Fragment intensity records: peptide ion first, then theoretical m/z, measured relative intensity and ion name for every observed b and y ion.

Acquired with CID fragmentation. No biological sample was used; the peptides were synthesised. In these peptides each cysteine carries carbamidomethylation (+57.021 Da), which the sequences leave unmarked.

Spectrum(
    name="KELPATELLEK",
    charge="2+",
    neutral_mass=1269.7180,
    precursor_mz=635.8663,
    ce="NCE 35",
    msms=[(258.145, 90, "b2"), (276.155, 30, "y2"), (371.229, 230, "b3"), (389.239, 30, "y3"), (450.755, 70, "y8(2+)"), (502.324, 70, "y4"), (507.298, 70, "y9(2+)"), (539.319, 10, "b5"), (732.414, 50, "y6"), (769.409, 50, "b7"), (803.451, 50, "y7"), (882.493, 70, "b8"), (900.504, 999, "y8"), (995.577, 80, "b9"), (1013.588, 350, "y9"), (1124.620, 120, "b10"), (1142.630, 330, "y10")]
)

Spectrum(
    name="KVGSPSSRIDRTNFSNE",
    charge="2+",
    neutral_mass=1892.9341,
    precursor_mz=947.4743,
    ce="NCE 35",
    msms=[(349.135, 10, "y3"), (372.224, 20, "b4"), (496.204, 10, "y4"), (592.331, 60, "b11(2+)"), (610.247, 20, "y5"), (626.307, 50, "y10(2+)"), (642.855, 40, "b12(2+)"), (643.341, 20, "b7"), (699.876, 90, "b13(2+)"), (711.294, 20, "y6"), (713.339, 30, "y12(2+)"), (761.866, 110, "y13(2+)"), (773.410, 60, "b14(2+)"), (799.442, 80, "b8"), (805.382, 80, "y14(2+)"), (816.926, 60, "b15(2+)"), (833.893, 120, "y15(2+)"), (867.396, 959, "y7"), (873.948, 639, "b16(2+)"), (883.427, 629, "y16(2+)"), (912.526, 100, "b9"), (982.422, 50, "y8"), (1027.553, 999, "b10"), (1095.506, 70, "y9"), (1183.654, 40, "b11"), (1338.640, 20, "y11"), (1522.724, 10, "y13"), (1632.845, 10, "b15")]
)

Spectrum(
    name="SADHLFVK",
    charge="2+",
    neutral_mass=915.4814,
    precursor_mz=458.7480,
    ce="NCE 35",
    msms=[(147.113, 240, "y1"), (159.076, 170, "b2"), (246.181, 170, "y2"), (253.670, 20, "y4(2+)"), (274.103, 100, "b3"), (322.200, 320, "y5(2+)"), (379.713, 999, "y6(2+)"), (385.695, 50, "b7(2+)"), (393.250, 380, "y3"), (411.162, 180, "b4"), (415.232, 380, "y7(2+)"), (506.334, 350, "y4"), (524.246, 270, "b5"), (643.393, 440, "y5"), (671.315, 350, "b6"), (758.420, 609, "y6"), (770.383, 739, "b7"), (829.457, 20, "y7")]
)

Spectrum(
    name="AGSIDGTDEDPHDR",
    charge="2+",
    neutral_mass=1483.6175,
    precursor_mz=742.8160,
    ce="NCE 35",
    msms=[(290.146, 30, "y2"), (329.182, 20, "b4"), (427.205, 30, "y3"), (444.209, 90, "b5"), (521.215, 40, "y9(2+)"), (524.258, 999, "y4"), (578.729, 90, "y10(2+)"), (602.278, 20, "b7"), (635.271, 110, "y11(2+)"), (639.284, 170, "y5"), (678.787, 140, "y12(2+)"), (707.297, 50, "y13(2+)"), (717.305, 80, "b8"), (768.327, 140, "y6"), (846.348, 40, "b9"), (883.354, 200, "y7"), (961.375, 440, "b10"), (984.402, 80, "y8"), (1041.423, 450, "y9"), (1156.450, 280, "y10"), (1195.486, 50, "b12"), (1310.513, 60, "b13")]
)

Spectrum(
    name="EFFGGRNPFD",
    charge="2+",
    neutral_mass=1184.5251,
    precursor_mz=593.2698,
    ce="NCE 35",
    msms=[(277.118, 241, "b2"), (281.113, 126, "y2"), (324.659, 23, "y5(2+)"), (347.669, 11, "b6(2+)"), (353.169, 46, "y6(2+)"), (378.166, 436, "y3"), (381.680, 103, "y7(2+)"), (404.690, 34, "b7(2+)"), (424.187, 138, "b3"), (453.217, 138, "b8(2+)"), (455.214, 781, "y8(2+)"), (481.208, 46, "b4"), (492.209, 241, "y4"), (526.751, 999, "b9(2+)"), (528.749, 161, "y9(2+)"), (538.230, 138, "b5"), (648.310, 115, "y5"), (694.331, 161, "b6"), (705.331, 253, "y6"), (762.353, 712, "y7"), (808.374, 195, "b7"), (905.426, 138, "b8"), (909.421, 528, "y8"), (1056.490, 23, "y9")]
)

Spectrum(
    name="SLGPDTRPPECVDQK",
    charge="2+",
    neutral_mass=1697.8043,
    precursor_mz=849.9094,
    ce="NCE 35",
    msms=[(258.145, 212, "b3"), (275.171, 202, "y2"), (355.198, 30, "b4"), (390.198, 91, "y3"), (461.243, 30, "b9(2+)"), (470.225, 141, "b5"), (486.726, 30, "y8(2+)"), (489.267, 30, "y4"), (571.272, 30, "b6"), (605.780, 81, "b11(2+)"), (615.301, 333, "y10(2+)"), (649.297, 141, "y5"), (655.314, 61, "b12(2+)"), (712.827, 91, "b13(2+)"), (721.341, 161, "y12(2+)"), (727.373, 616, "b7"), (749.851, 726, "y13(2+)"), (776.857, 151, "b14(2+)"), (778.340, 81, "y6"), (806.393, 252, "y14(2+)"), (824.426, 71, "b8"), (875.393, 10, "y7"), (921.479, 20, "b9"), (972.445, 494, "y8"), (1050.521, 182, "b10"), (1128.547, 61, "y9"), (1210.552, 71, "b11"), (1229.594, 474, "y10"), (1309.620, 151, "b12"), (1344.621, 20, "y11"), (1424.647, 999, "b13"), (1441.674, 20, "y12"), (1498.695, 20, "y13"), (1552.706, 50, "b14")]
)

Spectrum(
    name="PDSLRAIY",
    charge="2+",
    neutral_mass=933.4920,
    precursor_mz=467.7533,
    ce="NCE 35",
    msms=[(182.081, 344, "y1"), (213.087, 255, "b2"), (285.156, 33, "b5(2+)"), (295.165, 44, "y2"), (300.119, 55, "b3"), (320.674, 222, "b6(2+)"), (366.202, 11, "y3"), (377.216, 999, "b7(2+)"), (413.203, 33, "b4"), (522.303, 111, "y4"), (569.304, 67, "b5"), (635.388, 89, "y5"), (640.341, 222, "b6"), (722.420, 566, "y6"), (753.425, 644, "b7"), (837.446, 233, "y7")]
)

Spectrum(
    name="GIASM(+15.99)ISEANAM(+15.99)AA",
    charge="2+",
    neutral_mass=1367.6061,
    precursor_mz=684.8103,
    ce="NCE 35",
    msms=[(242.150, 59, "b3"), (308.127, 176, "y3"), (329.182, 29, "b4"), (379.165, 176, "y4"), (476.217, 206, "b5"), (493.208, 323, "y5"), (564.245, 500, "y6"), (589.301, 999, "b6"), (676.333, 441, "b7"), (693.287, 59, "y7"), (780.319, 970, "y8"), (805.376, 529, "b8"), (876.413, 529, "b9"), (893.403, 323, "y9"), (990.456, 352, "b10"), (1040.439, 88, "y10"), (1061.493, 264, "b11"), (1127.471, 118, "y11"), (1208.529, 382, "b12")]
)

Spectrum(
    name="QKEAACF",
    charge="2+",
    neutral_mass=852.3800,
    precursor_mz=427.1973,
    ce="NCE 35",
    msms=[(166.086, 999, "y1"), (257.161, 23, "b2"), (264.642, 23, "b5(2+)"), (326.117, 743, "y2"), (344.658, 755, "b6(2+)"), (363.168, 35, "y6(2+)"), (386.203, 58, "b3"), (397.154, 360, "y3"), (457.241, 81, "b4"), (468.191, 70, "y4"), (528.278, 174, "b5"), (597.234, 174, "y5"), (688.308, 453, "b6"), (725.329, 35, "y6")]
)

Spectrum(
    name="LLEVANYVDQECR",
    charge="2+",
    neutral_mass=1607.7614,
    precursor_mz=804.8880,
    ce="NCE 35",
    msms=[(227.175, 22, "b2"), (335.150, 266, "y2"), (356.218, 155, "b3"), (403.677, 67, "y6(2+)"), (455.286, 178, "b4"), (464.192, 289, "y3"), (485.208, 44, "y7(2+)"), (526.324, 222, "b5"), (542.230, 44, "y8(2+)"), (577.748, 111, "y9(2+)"), (592.251, 644, "y4"), (627.283, 155, "y10(2+)"), (640.366, 266, "b6"), (691.804, 400, "y11(2+)"), (707.278, 999, "y5"), (748.346, 400, "y12(2+)"), (902.498, 333, "b8"), (969.409, 511, "y7"), (1017.525, 244, "b9"), (1083.452, 866, "y8"), (1145.584, 200, "b10"), (1154.490, 688, "y9"), (1253.558, 333, "y10"), (1274.626, 155, "b11"), (1382.600, 67, "y11"), (1434.657, 155, "b12")]
)

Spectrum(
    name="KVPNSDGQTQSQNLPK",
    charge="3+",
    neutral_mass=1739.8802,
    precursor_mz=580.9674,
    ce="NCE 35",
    msms=[(228.171, 37, "b2"), (244.166, 287, "y2"), (343.695, 12, "y6(2+)"), (357.250, 50, "y3"), (407.725, 50, "y7(2+)"), (413.706, 37, "b8(2+)"), (439.266, 25, "b4"), (458.248, 125, "y8(2+)"), (464.230, 100, "b9(2+)"), (471.293, 75, "y4"), (522.278, 37, "y9(2+)"), (526.298, 37, "b5"), (528.259, 212, "b10(2+)"), (550.788, 112, "y10(2+)"), (571.775, 724, "b11(2+)"), (599.351, 75, "y5"), (608.302, 25, "y11(2+)"), (635.805, 37, "b12(2+)"), (641.325, 37, "b6"), (651.818, 25, "y12(2+)"), (686.383, 200, "y6"), (692.826, 75, "b13(2+)"), (698.347, 37, "b7"), (708.839, 25, "y13(2+)"), (749.368, 999, "b14(2+)"), (757.366, 250, "y14(2+)"), (797.895, 100, "b15(2+)"), (806.900, 37, "y15(2+)"), (814.442, 100, "y7"), (826.405, 87, "b8"), (915.489, 37, "y8"), (927.453, 25, "b9")]
)

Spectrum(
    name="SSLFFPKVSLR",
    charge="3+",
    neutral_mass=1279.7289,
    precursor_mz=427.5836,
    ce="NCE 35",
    msms=[(175.119, 120, "y1"), (288.155, 20, "b3"), (301.703, 40, "y5(2+)"), (350.229, 70, "y6(2+)"), (375.235, 20, "y3"), (474.303, 30, "y4"), (497.298, 899, "y8(2+)"), (553.816, 999, "b10(2+)"), (597.356, 180, "y10(2+)"), (602.398, 390, "y5"), (699.451, 20, "y6")]
)

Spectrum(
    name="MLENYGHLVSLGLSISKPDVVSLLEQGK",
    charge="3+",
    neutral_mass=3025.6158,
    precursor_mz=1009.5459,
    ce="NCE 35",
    msms=[(332.193, 20, "y3"), (344.205, 10, "y6(2+)"), (374.174, 20, "b3"), (423.184, 10, "b7(2+)"), (437.256, 20, "y8(2+)"), (461.235, 20, "y4"), (486.790, 20, "y9(2+)"), (488.217, 40, "b4"), (529.260, 10, "b9(2+)"), (544.303, 20, "y10(2+)"), (572.776, 20, "b10(2+)"), (574.320, 100, "y5"), (592.830, 40, "y11(2+)"), (629.318, 30, "b11(2+)"), (651.281, 50, "b5"), (657.829, 60, "b12(2+)"), (687.404, 40, "y6"), (700.393, 110, "y13(2+)"), (708.302, 20, "b6"), (714.371, 60, "b13(2+)"), (756.935, 70, "y14(2+)"), (757.887, 50, "b14(2+)"), (774.436, 160, "y7"), (800.451, 130, "y15(2+)"), (814.429, 70, "b15(2+)"), (845.361, 110, "b7"), (856.993, 80, "y16(2+)"), (857.945, 220, "b16(2+)"), (873.504, 180, "y8"), (885.504, 390, "y17(2+)"), (921.993, 190, "b17(2+)"), (942.046, 100, "y18(2+)"), (958.445, 120, "b8"), (970.519, 90, "b18(2+)"), (972.572, 230, "y9"), (985.562, 260, "y19(2+)"), (1028.033, 30, "b19(2+)"), (1035.096, 110, "y20(2+)"), (1057.514, 220, "b9"), (1077.567, 50, "b20(2+)"), (1087.599, 80, "y10"), (1091.638, 240, "y21(2+)"), (1127.101, 80, "b21(2+)"), (1144.546, 180, "b10"), (1160.168, 90, "y22(2+)"), (1170.617, 90, "b22(2+)"), (1184.652, 999, "y11"), (1188.678, 500, "y23(2+)"), (1227.159, 60, "b23(2+)"), (1257.630, 110, "b11"), (1270.210, 180, "y24(2+)"), (1283.701, 80, "b24(2+)"), (1312.747, 130, "y12"), (1314.651, 180, "b12"), (1327.232, 80, "y25(2+)"), (1348.222, 90, "b25(2+)"), (1391.753, 70, "y26(2+)"), (1399.779, 220, "y13"), (1412.252, 80, "b26(2+)"), (1427.735, 120, "b13"), (1440.762, 80, "b27(2+)"), (1448.295, 30, "y27(2+)"), (1512.863, 40, "y14"), (1514.767, 50, "b14"), (1599.895, 30, "y15"), (1627.851, 70, "b15"), (1714.883, 60, "b16"), (1770.001, 20, "y17"), (1842.978, 20, "b17")]
)